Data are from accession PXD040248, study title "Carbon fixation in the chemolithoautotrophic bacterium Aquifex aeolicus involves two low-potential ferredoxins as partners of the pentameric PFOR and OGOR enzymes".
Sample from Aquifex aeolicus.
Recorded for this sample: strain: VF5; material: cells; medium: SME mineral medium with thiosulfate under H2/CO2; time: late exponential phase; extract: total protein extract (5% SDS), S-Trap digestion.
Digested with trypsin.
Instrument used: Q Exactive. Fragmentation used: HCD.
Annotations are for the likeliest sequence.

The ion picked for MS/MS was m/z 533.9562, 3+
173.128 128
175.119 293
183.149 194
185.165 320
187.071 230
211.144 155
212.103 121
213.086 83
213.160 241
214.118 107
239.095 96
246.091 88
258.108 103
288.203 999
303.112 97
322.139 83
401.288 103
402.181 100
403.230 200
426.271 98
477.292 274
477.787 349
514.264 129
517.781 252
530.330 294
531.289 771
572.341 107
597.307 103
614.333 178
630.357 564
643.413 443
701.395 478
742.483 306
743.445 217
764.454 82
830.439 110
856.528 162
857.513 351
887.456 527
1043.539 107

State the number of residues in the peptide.
The peptide is 15 residues long.

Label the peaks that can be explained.
y1 +R (175.119), y2 +I (288.203), y3 +D (403.230), y4 +Q (531.289), y5 +V (630.357), y6 +A (701.395), y7 +E (830.439), y8 +G (887.456), y10 +GV (1043.539), b2 +IV (213.160), b4 +VN (426.271), b6 +MG (614.333), y4-NH3 (514.264), b6-NH3 (597.307), a2 (185.165), GE internal (187.071), VN internal (214.118), NM internal (246.091), GEA internal (258.108), NMG internal (303.112), VNMG internal (402.181)

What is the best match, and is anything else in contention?
IVVNMGVGEAVQDIR, high
Likely also present: NPDVLELIR (2+), giving b2 (212.103), y3 (401.288), y4 (530.330), y5 (643.413), y6 (742.483), y7 (857.513)